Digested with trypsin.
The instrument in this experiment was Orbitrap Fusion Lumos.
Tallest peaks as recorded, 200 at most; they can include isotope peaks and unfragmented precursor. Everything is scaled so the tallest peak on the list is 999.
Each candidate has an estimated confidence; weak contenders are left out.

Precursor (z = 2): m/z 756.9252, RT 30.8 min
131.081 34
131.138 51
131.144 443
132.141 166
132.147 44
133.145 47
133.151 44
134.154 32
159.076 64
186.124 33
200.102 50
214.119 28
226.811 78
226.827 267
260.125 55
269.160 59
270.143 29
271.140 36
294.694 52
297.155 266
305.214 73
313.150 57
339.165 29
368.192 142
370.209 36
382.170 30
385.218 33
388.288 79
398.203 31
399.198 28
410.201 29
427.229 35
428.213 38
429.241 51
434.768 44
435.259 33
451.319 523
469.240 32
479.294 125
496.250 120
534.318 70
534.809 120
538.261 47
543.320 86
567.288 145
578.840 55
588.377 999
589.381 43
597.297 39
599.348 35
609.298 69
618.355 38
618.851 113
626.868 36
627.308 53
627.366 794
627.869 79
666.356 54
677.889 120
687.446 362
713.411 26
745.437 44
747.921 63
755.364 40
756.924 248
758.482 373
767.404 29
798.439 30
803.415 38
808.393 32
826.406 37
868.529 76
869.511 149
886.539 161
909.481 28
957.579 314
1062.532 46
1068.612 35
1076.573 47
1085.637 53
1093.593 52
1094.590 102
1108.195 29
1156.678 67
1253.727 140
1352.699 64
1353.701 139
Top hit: SATPAQAQAVHK[TMTpro], 99%
PTMs: a TMTpro tag on K12
Calculated mass: 1511.8381 Da
Intensity explained: 75%
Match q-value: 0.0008
Observed mass: 1511.836 Da
Ion assignments:
451.319 → y1
588.377 → y2
687.446 → y3
886.539 → y5
957.579 → y6
479.294 → y6 2+
1085.637 → y7
543.320 → y7 2+
1156.678 → y8
578.840 → y8 2+
1253.727 → y9
627.366 → y9 2+
677.889 → y10 2+
713.411 → y11 2+
159.076 → b2
260.125 → b3
428.213 → b5
627.308 → b7
826.406 → b9
1062.532 → b11
869.511 → y5-NH3
1068.612 → y7-NH3
534.809 → y7-NH3 2+
618.851 → y9-NH3 2+
339.165 → b4-H2O
410.201 → b5-H2O
538.261 → b6-H2O
609.298 → b7-H2O
808.393 → b9-H2O
747.921 → precursor-H2O 2+
756.924 → precursor 2+
200.102 → internal AQ
270.143 → internal ATP
271.140 → internal AQA
297.155 → internal PAQ
368.192 → internal PAQA
370.209 → internal AQAV
398.203 → internal TPAQ
399.198 → internal AQAQ
496.250 → internal PAQAQ
567.288 → internal PAQAQA
305.214 → cleaved tag
131.138 → tag reporter
131.144 → tag reporter
132.141 → tag reporter
132.147 → tag reporter
133.145 → tag reporter
133.151 → tag reporter
134.154 → tag reporter
589.381 → y2 M+1
627.869 → y9 2+ M+1